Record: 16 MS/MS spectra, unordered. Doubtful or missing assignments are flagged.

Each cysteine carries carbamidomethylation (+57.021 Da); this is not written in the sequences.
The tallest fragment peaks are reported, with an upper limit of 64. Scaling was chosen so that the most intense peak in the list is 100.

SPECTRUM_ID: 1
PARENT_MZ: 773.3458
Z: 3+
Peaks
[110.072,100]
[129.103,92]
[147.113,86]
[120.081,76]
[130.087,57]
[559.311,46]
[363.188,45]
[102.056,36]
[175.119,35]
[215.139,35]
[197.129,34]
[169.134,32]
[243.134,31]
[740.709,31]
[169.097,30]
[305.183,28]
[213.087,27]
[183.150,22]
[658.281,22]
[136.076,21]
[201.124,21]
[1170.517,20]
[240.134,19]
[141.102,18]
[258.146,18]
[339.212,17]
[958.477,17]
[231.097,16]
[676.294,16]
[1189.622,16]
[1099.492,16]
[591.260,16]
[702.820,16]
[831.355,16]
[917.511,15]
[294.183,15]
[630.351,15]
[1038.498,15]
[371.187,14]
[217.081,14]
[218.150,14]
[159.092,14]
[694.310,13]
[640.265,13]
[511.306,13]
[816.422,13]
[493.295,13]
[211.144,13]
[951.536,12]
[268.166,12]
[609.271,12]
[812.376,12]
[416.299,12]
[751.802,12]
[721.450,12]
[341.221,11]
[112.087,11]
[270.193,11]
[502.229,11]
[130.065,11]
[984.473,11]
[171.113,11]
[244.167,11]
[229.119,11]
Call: RTS(ph)TGTFFSAHNDWAPVSEK, outside chance / RTSTGT(ph)FFSAHNDWAPVSEK, outside chance / RTST(ph)GTFFSAHNDWAPVSEK, outside chance / RT(ph)STGTFFSAHNDWAPVSEK, outside chance
The peaks do not settle the modification site.
Measured neutral mass: 2317.016 Da
Peak labels for the first candidate:
102.056,imm E
110.072,imm H
112.087,imm R-NH3
120.081,imm F
129.103,y1-H2O
130.087,y1-NH3
147.113,y1
159.092,imm W
258.146,y2-H2O
268.166,APV internal
363.188,y3
559.311,y5
630.351,y6
702.820,b13-H3PO4++
751.802,b13++
816.422,y7
831.355,b7
1038.498,b10-H3PO4

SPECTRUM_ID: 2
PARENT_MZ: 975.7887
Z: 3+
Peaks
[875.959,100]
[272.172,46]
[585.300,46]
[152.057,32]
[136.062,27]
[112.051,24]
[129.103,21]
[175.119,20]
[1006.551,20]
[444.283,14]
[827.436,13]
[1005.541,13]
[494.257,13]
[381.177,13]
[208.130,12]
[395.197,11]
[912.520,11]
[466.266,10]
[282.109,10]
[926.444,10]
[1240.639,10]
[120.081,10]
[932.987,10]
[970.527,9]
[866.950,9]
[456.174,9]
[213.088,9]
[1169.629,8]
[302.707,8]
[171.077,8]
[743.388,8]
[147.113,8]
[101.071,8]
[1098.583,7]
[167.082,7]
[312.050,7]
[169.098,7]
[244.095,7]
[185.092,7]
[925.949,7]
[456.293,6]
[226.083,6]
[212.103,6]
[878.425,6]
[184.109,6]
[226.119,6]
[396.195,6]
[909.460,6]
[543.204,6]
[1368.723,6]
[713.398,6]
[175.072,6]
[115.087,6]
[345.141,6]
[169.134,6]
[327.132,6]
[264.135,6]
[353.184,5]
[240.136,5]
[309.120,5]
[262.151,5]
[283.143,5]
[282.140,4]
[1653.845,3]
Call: SSSTES(ph)STTINPPSTGAAAQGSLKPSEPR, outside chance / SSSTESS(ph)TTINPPSTGAAAQGSLKPSEPR, outside chance / SSS(ph)TESSTTINPPSTGAAAQGSLKPSEPR, outside chance / SSSTESST(ph)TINPPSTGAAAQGSLKPSEPR, outside chance
The peaks do not settle the modification site.
Measured neutral mass: 2924.344 Da
Peak labels for the first candidate:
101.071,imm Q
175.072,b2
175.119,y1
244.095,b3-H2O
272.172,y2
345.141,b4-H2O
585.300,y5
713.398,y6
827.436,y17++
866.950,y18-H2O++
875.959,y18++
932.987,y19++
970.527,y9
1098.583,y10
1169.629,y11
1368.723,y14
1653.845,y17

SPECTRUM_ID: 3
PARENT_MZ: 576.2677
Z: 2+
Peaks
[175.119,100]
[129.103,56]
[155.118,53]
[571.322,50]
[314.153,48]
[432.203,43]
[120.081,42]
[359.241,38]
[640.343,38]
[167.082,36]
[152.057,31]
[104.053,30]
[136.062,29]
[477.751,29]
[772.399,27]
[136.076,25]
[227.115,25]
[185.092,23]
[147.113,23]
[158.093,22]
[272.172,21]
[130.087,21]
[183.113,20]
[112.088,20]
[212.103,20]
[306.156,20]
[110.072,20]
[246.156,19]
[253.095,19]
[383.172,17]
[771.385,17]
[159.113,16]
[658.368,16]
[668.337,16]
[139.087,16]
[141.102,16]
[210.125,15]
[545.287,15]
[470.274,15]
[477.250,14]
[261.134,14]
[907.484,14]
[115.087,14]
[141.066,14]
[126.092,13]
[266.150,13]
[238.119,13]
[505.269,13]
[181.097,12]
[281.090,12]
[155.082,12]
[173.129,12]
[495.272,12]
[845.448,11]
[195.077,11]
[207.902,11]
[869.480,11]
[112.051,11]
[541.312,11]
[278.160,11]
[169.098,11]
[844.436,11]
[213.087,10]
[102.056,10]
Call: TT(ph)PNLLPCR, probable / T(ph)TPNLLPCR, outside chance
The peaks do not settle the modification site.
Elemental formula: C45H79N14O17PS | Calculated monoisotopic mass: 1150.5206 Da | Source protein: Uncharacterized protein (NCU05214, Q7S9C0) | Measured neutral mass: 1150.521 Da
Peak labels for the first candidate:
112.088,imm R-NH3
158.093,y1-NH3
175.119,y1
185.092,b2-H3PO4
432.203,y3
545.287,y4
658.368,y5
869.480,y7

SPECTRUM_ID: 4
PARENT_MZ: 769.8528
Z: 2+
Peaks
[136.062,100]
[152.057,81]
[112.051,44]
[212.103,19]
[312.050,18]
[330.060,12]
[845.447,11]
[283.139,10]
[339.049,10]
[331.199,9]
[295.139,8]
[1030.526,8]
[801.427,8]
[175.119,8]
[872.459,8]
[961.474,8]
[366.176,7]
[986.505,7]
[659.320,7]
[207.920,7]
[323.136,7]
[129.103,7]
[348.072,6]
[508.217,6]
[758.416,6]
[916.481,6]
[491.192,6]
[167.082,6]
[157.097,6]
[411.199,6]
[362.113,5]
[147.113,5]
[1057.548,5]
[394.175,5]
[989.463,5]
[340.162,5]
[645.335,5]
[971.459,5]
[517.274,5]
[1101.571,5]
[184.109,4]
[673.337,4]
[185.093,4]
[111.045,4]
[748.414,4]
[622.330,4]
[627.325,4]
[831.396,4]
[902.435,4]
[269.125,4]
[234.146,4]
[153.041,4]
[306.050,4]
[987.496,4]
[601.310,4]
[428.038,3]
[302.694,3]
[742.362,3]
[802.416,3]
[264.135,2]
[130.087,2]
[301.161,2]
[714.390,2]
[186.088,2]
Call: AGPNANASIQTATS(ph)R, uncertain / AGPNANASIQT(ph)ATSR, outside chance / AGPNANASIQTAT(ph)SR, outside chance
The peaks do not settle the modification site.
Source protein: Uncharacterized protein (NCU08452, Q7SC58) | Measured neutral mass: 1537.691 Da
Peak labels for the first candidate:
175.119,y1
323.136,b4-NH3
340.162,b4
394.175,b5-NH3
411.199,b5
508.217,b6-NH3
517.274,y5-H3PO4
645.335,y6-H3PO4
758.416,y7-H3PO4
845.447,y8-H3PO4
916.481,y9-H3PO4
1030.526,y10-H3PO4
1101.571,y11-H3PO4

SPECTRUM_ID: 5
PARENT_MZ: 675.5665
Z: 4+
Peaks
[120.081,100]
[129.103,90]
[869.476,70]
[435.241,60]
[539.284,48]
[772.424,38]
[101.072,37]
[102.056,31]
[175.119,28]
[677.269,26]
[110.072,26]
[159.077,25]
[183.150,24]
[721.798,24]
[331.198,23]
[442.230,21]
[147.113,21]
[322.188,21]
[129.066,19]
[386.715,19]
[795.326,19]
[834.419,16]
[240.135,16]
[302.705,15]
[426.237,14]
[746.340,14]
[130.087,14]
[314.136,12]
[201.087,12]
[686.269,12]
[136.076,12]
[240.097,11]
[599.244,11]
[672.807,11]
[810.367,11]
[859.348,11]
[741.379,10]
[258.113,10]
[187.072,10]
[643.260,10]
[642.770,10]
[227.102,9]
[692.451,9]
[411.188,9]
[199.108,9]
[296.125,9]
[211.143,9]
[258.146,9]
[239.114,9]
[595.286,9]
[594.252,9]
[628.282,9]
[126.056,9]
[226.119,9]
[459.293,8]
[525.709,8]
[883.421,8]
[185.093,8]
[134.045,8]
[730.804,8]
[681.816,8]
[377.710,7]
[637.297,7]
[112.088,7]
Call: GASS(ph)FRHSASFSSAEQLPPSEKPSK, outside chance / GAS(ph)SFRHSASFSSAEQLPPSEKPSK, outside chance / GASSFRHS(ph)ASFSSAEQLPPSEKPSK, outside chance / GASSFRHSAS(ph)FSSAEQLPPSEKPSK, outside chance
The peaks do not settle the modification site.
Measured neutral mass: 2698.237 Da
Peak labels for the first candidate:
101.072,a2
102.056,imm E
110.072,imm H
112.088,imm R-NH3
120.081,imm F
129.066,b2
129.103,y1-H2O
130.087,y1-NH3
147.113,y1
159.077,AS internal
183.150,LP-CO internal
185.093,PS internal
201.087,AE internal
211.143,LP internal
258.146,y7+++
296.125,PSE-H2O internal
314.136,PSE internal
331.198,y3
377.710,y7-H2O++
386.715,y7++
411.188,PPSE internal
426.237,y8-H2O++
435.241,y8++
442.230,AEQL internal
459.293,y4
525.709,b10-H2O++
539.284,PPSEK internal
599.244,b11-H2O++
642.770,b12-H2O++
643.260,b12-NH3++
681.816,b14-H3PO4++
686.269,b6
721.798,b14-H2O++
730.804,b14++
746.340,b15-H3PO4++
772.424,y7
795.326,b15++
810.367,b16-H3PO4++
859.348,b16++
869.476,y8
883.421,b9-H3PO4

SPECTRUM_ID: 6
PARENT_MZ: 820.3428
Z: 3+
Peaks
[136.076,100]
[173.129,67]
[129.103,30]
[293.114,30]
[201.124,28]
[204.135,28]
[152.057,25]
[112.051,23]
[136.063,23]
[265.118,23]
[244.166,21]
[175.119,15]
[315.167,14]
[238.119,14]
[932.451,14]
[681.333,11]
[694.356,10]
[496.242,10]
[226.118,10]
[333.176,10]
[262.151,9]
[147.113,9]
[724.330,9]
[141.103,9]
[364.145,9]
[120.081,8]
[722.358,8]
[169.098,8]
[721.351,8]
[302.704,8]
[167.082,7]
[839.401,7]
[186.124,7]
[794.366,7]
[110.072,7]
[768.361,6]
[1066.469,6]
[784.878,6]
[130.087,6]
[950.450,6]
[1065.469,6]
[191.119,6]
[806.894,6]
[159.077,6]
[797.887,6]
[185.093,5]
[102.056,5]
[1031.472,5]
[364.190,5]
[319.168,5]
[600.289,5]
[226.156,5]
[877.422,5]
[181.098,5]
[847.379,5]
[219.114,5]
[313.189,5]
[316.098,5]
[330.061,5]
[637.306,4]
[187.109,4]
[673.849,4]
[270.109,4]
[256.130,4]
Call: SLYEASPGGERTT(ph)PNGS(ph)VYEGK, outside chance / SLYEAS(ph)PGGERTTPNGS(ph)VYEGK, outside chance / SLYEAS(ph)PGGERTT(ph)PNGSVYEGK, outside chance / SLYEASPGGERT(ph)TPNGS(ph)VYEGK, outside chance
The peaks do not settle the modification site.
Measured neutral mass: 2458.007 Da
Peak labels for the first candidate:
102.056,imm E
129.103,y1-H2O
130.087,y1-NH3
136.076,imm Y
147.113,y1
173.129,a2
186.124,y2-H2O
187.109,y2-NH3
201.124,b2
204.135,y2
238.119,ASP-H2O internal
256.130,ASP internal
315.167,y3-H2O
333.176,y3
364.190,b3
496.242,y4
721.351,y7-H3PO4
932.451,y9-H3PO4

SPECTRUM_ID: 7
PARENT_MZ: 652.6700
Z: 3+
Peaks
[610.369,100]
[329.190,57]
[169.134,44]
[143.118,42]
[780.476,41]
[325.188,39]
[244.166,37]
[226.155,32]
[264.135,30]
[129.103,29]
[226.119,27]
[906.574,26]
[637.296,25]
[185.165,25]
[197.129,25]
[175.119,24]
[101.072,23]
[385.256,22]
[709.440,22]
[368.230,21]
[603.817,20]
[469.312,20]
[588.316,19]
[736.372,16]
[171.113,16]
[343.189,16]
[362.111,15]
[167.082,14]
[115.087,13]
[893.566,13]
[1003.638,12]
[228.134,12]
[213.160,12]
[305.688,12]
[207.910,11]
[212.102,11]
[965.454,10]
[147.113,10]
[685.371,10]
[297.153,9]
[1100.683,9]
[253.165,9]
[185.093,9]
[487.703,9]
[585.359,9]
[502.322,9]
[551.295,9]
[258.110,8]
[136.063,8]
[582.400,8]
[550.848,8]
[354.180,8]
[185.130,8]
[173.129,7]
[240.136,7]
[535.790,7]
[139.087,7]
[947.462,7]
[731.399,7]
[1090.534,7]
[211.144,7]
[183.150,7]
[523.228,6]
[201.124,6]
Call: AAT(ph)AGPDAVGTAIAVPQPLR, favoured / AATAGPDAVGT(ph)AIAVPQPLR, outside chance
The peaks do not settle the modification site.
Source protein: Tat pathway signal sequence (NCU06980, Q7SAH0) | Measured neutral mass: 1954.988 Da
Peak labels for the first candidate:
101.072,imm Q
115.087,a2
175.119,y1
226.119,b3-H3PO4
228.134,AVG internal
297.153,b4-H3PO4
305.688,y5++
325.188,VPQ internal
354.180,b5-H3PO4
368.230,y3-NH3
385.256,y3
610.369,y5
637.296,b8-H3PO4
709.440,y6
736.372,b9-H3PO4
780.476,y7
893.566,y8

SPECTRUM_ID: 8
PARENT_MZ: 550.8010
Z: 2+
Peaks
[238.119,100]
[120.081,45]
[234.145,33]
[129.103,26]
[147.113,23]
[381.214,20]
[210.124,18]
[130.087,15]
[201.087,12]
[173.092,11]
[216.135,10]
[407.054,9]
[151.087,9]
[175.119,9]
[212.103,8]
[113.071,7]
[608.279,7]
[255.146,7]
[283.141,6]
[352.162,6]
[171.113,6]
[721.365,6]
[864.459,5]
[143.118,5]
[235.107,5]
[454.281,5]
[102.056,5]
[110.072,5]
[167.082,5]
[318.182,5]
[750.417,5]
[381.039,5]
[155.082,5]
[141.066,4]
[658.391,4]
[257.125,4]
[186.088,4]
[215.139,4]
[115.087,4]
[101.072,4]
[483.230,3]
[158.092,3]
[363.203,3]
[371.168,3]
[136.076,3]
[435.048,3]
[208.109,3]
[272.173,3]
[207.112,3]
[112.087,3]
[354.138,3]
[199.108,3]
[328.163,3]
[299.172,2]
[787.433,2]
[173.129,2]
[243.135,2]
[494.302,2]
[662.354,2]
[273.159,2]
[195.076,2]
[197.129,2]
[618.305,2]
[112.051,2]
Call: AELEANAAAIK, probable
Elemental formula: C47H81N13O17 | Calculated monoisotopic mass: 1099.5873 Da | Source protein: 5-methyltetrahydropteroyltriglutamate--homocysteine S-methyltransferase (met-8, Q1K5P6) | Measured neutral mass: 1099.587 Da
Peak labels:
102.056,imm E
129.103,y1-H2O
130.087,y1-NH3
147.113,y1
173.092,a2
201.087,b2
658.391,y7
787.433,y8

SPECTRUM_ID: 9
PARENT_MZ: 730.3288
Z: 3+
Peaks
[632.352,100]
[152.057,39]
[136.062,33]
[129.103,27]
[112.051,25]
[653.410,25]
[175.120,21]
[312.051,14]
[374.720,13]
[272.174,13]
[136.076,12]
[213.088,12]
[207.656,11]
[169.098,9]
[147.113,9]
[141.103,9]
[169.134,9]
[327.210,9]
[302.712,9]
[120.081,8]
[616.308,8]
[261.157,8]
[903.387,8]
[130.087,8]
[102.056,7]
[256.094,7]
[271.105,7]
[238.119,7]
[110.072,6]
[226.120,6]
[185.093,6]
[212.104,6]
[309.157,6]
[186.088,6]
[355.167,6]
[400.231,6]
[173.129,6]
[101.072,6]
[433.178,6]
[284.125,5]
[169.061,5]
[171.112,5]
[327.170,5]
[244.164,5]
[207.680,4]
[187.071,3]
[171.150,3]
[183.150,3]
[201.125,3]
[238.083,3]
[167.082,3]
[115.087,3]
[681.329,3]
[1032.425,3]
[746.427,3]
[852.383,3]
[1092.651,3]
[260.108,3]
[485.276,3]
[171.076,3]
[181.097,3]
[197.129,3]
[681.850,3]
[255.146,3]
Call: KALVESS(ph)PPPAEGDDSEGAPR, favoured / KALVES(ph)SPPPAEGDDSEGAPR, outside chance
The peaks do not settle the modification site.
Source protein: Uncharacterized protein (NCU06065, Q7S4Y5) | Measured neutral mass: 2187.965 Da
Peak labels for the first candidate:
102.056,imm E
175.120,y1
255.146,y2-NH3
272.174,y2
400.231,y4
616.308,y6
903.387,y9
1032.425,y10

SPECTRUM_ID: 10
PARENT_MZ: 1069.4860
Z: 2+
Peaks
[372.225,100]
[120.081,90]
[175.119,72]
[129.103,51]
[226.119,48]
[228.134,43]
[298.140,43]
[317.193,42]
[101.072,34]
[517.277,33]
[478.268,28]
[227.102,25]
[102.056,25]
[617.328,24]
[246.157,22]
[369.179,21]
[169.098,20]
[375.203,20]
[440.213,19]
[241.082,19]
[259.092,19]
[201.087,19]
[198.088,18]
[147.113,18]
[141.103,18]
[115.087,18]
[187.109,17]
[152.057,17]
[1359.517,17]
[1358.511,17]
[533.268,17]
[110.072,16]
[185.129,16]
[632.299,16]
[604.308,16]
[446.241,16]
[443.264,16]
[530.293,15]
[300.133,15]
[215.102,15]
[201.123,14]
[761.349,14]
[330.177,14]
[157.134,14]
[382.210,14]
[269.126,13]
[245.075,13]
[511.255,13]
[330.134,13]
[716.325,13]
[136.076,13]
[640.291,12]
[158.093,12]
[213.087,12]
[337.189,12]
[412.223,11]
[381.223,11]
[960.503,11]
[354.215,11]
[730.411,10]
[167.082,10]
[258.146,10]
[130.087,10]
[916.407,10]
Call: LAQSFTS(ph)TDFTELSSAPQK, outside chance / LAQS(ph)FTSTDFTELSSAPQK, outside chance / LAQSFTST(ph)DFTELSSAPQK, outside chance / LAQSFT(ph)STDFTELSSAPQK, outside chance
The peaks do not settle the modification site.
Source protein: RanBD1 domain-containing protein (NCU06644, Q1K6W4) | Measured neutral mass: 2136.957 Da
Peak labels for the first candidate:
101.072,imm Q
102.056,imm E
120.081,imm F
129.103,y1-H2O
130.087,y1-NH3
147.113,y1
157.134,a2
185.129,b2
258.146,y2-NH3
354.215,y3-H2O
372.225,y3
382.210,b4-H2O
443.264,y4
530.293,y5
617.328,y6
730.411,y7
960.503,y9

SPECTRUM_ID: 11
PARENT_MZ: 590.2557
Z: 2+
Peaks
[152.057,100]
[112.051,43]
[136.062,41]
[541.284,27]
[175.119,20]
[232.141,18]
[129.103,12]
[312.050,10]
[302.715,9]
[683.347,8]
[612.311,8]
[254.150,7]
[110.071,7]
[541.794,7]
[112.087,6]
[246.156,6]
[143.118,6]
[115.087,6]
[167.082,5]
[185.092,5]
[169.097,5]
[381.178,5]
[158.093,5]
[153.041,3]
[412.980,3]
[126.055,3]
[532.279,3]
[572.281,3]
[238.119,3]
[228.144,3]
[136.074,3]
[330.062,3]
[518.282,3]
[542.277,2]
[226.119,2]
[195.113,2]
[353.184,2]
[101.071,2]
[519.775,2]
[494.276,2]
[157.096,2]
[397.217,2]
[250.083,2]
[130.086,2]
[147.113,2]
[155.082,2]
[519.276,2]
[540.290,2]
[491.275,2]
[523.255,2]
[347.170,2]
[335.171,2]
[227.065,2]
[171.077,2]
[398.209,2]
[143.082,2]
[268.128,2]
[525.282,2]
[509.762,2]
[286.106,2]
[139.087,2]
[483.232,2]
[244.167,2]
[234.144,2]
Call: ESS(ph)LAAPPDGR, favoured / ES(ph)SLAAPPDGR, outside chance
The peaks do not settle the modification site.
Source protein: Uncharacterized protein (NCU00388, Q7RYS2) | Measured neutral mass: 1178.497 Da
Peak labels for the first candidate:
112.087,imm R-NH3
158.093,y1-NH3
175.119,y1
232.141,y2
286.106,b3-H3PO4
347.170,y3
612.311,y6
683.347,y7

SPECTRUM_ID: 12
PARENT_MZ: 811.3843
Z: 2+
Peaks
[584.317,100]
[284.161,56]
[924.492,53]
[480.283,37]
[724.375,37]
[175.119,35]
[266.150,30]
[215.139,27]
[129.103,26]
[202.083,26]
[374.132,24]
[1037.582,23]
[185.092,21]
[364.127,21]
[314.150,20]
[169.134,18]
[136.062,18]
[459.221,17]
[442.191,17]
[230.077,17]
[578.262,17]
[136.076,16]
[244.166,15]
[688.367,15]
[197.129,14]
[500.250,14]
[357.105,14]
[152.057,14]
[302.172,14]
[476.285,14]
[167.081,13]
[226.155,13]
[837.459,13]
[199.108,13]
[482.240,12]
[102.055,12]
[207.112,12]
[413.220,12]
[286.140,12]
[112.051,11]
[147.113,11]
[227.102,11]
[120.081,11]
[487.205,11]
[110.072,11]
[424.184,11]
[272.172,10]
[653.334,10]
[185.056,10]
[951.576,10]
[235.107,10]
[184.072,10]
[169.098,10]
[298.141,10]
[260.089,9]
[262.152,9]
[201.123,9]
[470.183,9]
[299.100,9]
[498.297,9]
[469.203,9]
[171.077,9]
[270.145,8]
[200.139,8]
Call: NSDGLISIAS(ph)PPQSR, secure
Elemental formula: C64H109N20O27P | Calculated monoisotopic mass: 1620.7509 Da | Source protein: Kinesin-like protein KIP2 (NCU02626, Q7SDI4) | Measured neutral mass: 1620.754 Da
Peak labels:
175.119,y1
184.072,b2-H2O
185.056,b2-NH3
202.083,b2
260.089,SDG internal
262.152,y2
286.140,DGL internal
299.100,b3-H2O
357.105,b4-NH3
374.132,b4
459.221,y8-H2O++
469.203,b5-H2O
584.317,y5
653.334,y12++
724.375,y7-H3PO4
837.459,y8-H3PO4
924.492,y9-H3PO4
1037.582,y10-H3PO4

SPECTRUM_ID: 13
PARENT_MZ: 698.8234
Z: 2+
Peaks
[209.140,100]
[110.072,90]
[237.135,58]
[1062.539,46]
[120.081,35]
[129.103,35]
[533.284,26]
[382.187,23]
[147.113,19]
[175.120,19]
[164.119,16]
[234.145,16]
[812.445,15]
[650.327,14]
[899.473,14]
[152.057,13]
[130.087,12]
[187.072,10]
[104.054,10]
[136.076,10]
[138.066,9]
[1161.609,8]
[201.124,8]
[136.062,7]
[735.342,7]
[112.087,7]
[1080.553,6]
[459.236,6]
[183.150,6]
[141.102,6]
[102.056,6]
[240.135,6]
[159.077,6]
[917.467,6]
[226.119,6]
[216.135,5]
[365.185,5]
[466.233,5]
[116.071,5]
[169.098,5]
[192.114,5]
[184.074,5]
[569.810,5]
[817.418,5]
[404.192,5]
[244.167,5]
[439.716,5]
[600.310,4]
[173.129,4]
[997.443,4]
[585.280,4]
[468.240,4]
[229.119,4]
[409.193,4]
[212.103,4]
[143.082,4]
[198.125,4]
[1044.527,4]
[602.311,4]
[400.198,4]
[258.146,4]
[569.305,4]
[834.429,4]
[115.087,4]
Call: HVYSPLS(ph)PNFR, secure
Elemental formula: C61H90N17O19P | Calculated monoisotopic mass: 1395.6337 Da | Source protein: Uncharacterized protein (NCU01944, Q7SDZ2) | Measured neutral mass: 1395.632 Da
Peak labels:
110.072,imm H
112.087,imm R-NH3
120.081,imm F
136.076,imm Y
175.120,y1
209.140,a2
212.103,PN internal
237.135,b2
382.187,b3-H2O
400.198,b3
533.284,y4
602.311,y5-H3PO4
812.445,y7-H3PO4
899.473,y8-H3PO4
997.443,y8
1062.539,y9-H3PO4
1161.609,y10-H3PO4

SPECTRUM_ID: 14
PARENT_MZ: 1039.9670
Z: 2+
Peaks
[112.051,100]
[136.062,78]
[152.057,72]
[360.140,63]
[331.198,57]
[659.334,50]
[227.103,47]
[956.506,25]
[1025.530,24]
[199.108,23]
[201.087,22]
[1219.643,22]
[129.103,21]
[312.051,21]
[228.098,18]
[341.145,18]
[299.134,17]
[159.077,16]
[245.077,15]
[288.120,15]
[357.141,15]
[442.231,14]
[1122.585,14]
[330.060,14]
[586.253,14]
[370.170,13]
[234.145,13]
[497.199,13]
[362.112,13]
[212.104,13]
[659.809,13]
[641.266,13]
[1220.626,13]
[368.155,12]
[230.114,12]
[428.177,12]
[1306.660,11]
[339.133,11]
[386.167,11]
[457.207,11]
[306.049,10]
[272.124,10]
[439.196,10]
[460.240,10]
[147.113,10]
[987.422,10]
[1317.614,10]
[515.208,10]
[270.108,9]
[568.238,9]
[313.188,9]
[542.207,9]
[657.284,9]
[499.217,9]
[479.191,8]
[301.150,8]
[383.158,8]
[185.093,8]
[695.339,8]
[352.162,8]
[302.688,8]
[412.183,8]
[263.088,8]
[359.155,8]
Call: AESSASAASPPS(ph)PTVAQEPSK, secure
Elemental formula: C83H136N23O37P | Calculated monoisotopic mass: 2077.9205 Da | Source protein: Vacuolar membrane protease (9G6.250, Q1K7M0) | Measured neutral mass: 2077.919 Da
Peak labels:
129.103,y1-H2O
147.113,y1
201.087,b2
212.104,ASA-H2O internal
230.114,ASA internal
234.145,y2
270.108,b3-H2O
288.120,b3
301.150,ASAA internal
313.188,y3-H2O
331.198,y3
357.141,b4-H2O
362.112,PPS(ph) internal
428.177,b5-H2O
442.231,y4-H2O
460.240,y4
515.208,b6-H2O
586.253,b7-H2O
657.284,b8-H2O
659.334,y6
956.506,y9
1025.530,y10-H3PO4
1122.585,y11-H3PO4
1219.643,y12-H3PO4
1306.660,y13-H3PO4
1317.614,y12

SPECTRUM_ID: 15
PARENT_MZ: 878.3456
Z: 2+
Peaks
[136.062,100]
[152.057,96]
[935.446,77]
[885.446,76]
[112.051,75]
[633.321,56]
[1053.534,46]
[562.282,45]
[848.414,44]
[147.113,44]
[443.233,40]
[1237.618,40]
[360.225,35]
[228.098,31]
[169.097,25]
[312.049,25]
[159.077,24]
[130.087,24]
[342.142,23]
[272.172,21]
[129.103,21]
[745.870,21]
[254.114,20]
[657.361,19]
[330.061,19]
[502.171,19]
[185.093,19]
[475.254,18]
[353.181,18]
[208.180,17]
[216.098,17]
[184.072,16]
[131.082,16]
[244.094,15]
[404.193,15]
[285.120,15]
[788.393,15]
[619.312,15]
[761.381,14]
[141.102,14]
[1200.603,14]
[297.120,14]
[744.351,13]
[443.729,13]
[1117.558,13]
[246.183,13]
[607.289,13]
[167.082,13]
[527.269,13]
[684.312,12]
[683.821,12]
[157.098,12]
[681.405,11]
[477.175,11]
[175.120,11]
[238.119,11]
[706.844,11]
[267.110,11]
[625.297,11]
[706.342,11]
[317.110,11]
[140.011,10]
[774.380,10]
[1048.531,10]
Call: SAS(ph)NTS(ph)LSSQASDNVK, favoured / SASNT(ph)S(ph)LSSQASDNVK, outside chance / SAS(ph)NT(ph)SLSSQASDNVK, outside chance
The peaks do not settle the modification site.
Source protein: Delta-12 fatty acid desaturase (ods, Q7S463) | Measured neutral mass: 1754.677 Da
Peak labels for the first candidate:
129.103,y1-H2O
130.087,y1-NH3
131.082,a2
147.113,y1
159.077,b2
228.098,b3-H3PO4
246.183,y2
317.110,SDN internal
342.142,b4-H3PO4
360.225,y3
475.254,y4
562.282,y5
633.321,y6
744.351,y7-NH3
761.381,y7
848.414,y8
935.446,y9
1048.531,y10
1117.558,y11-H3PO4

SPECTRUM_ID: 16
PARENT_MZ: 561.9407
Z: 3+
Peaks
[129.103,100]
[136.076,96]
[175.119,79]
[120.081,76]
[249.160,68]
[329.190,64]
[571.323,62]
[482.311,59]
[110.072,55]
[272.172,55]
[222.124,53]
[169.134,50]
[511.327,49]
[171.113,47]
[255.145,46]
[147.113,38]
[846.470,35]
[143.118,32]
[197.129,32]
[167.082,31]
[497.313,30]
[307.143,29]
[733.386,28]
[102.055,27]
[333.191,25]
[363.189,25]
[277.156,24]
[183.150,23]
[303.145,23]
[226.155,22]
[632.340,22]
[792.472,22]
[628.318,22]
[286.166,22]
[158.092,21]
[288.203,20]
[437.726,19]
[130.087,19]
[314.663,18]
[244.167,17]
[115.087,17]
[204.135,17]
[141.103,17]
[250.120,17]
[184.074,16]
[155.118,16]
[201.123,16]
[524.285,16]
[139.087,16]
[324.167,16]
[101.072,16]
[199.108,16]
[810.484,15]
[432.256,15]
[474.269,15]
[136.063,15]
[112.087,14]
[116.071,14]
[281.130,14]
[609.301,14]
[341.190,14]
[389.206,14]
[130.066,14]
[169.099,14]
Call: VSHLSPDS(ph)PLPGEIR, probable
Elemental formula: C70H115N20O26P | Calculated monoisotopic mass: 1682.8029 Da | Source protein: Ubiquitin-like protease family profile domain-containing protein (NCU01366, V5IP91) | Measured neutral mass: 1682.800 Da
Peak labels:
102.055,imm E
110.072,imm H
112.087,imm R-NH3
158.092,y1-NH3
169.099,b2-H2O
175.119,y1
277.156,y5-H2O++
286.166,y5++
288.203,y2
324.167,b3
474.269,y4
524.285,b5
571.323,y5

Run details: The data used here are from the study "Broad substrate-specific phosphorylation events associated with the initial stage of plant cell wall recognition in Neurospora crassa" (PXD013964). Sample from Neurospora crassa. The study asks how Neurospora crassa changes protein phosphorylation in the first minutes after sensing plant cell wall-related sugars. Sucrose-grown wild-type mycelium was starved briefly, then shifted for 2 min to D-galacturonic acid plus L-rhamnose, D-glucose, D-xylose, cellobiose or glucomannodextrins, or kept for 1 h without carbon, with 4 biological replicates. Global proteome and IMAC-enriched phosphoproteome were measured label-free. Digestion was done with trypsin. Source instrument: Q Exactive.